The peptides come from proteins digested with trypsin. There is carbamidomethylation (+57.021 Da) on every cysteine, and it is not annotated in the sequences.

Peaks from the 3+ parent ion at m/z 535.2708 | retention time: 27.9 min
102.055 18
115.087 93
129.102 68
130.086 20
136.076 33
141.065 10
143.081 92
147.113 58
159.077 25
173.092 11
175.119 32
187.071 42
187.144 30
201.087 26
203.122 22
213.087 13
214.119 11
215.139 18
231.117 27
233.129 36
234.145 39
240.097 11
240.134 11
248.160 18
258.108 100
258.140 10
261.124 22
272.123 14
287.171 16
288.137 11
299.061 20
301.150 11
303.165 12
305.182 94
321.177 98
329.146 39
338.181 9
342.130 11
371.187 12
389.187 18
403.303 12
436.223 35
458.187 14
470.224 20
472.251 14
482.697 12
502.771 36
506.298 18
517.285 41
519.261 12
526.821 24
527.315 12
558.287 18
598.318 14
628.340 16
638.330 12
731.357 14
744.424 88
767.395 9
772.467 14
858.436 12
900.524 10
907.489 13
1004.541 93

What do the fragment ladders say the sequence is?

Precursor: m/z 535.2708; charge: 3+; neutral mass: 1602.791 Da.

y ions in order from the C-terminus, measured from water plus a proton (19.018):
y1 147.113: +128.095 = K
y3 403.303: +256.190 = possibly K + K
y? 744.424: +341.121 = unidentified residues
y? 907.489: +163.065 = Y
y? 1004.541: +97.052 = P
From the final y ion to the whole peptide (MH+): 599.26 = unidentified residues

b series (read from the N-terminus; start 1.007, a proton):
b2 143.081: +142.074 = possibly A + A
b3 258.108: +115.027 = D
b4 329.146: +71.038 = A

Given the precursor mass, the b ion at 329.146 and the y ion at 1004.541 break bonds that are 271.12 apart: a gap that fits D + R (order open)

These singly charged ions give only part of the sequence: <gap 142.074>DA<gap 271.12>PY<gap 341.121><gap 256.190>K.

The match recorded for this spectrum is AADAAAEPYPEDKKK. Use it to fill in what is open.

The gap of 142.074 is AA, calculated 142.074.
The gap of 271.12 is AAE, calculated 271.117.
The gap of 341.121 is PED, calculated 341.122.
The gap of 256.190 is KK, calculated 256.190.
Calculated mass 1602.789 Da; observed 1602.791 Da.

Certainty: 0.99
Interpreted peaks: 102.055 (immonium E), 115.087 (a2), 129.102 (y1-H2O), 130.086 (y1-NH3), 136.076 (immonium Y), 143.081 (b2), 147.113 (y1), 159.077 (int. AD-CO), 173.092 (int. AE-CO), 187.071 (int. AD), 201.087 (int. AE), 214.119 (int. AAA), 233.129 (int. PY-CO), 240.097 (b3-H2O), 258.108 (b3), 261.124 (int. PY), 272.123 (int. AAE), 301.150 (a4), 329.146 (b4), 342.130 (int. PED), 403.303 (y3), 470.224 (int. PEDK), 502.771 (y8(2+)), 558.287 (y9-H2O(2+)), 598.318 (int. PEDKK), 638.330 (y11(2+)), 731.357 (y13(2+)), 744.424 (y6), 907.489 (y7), 1004.541 (y8)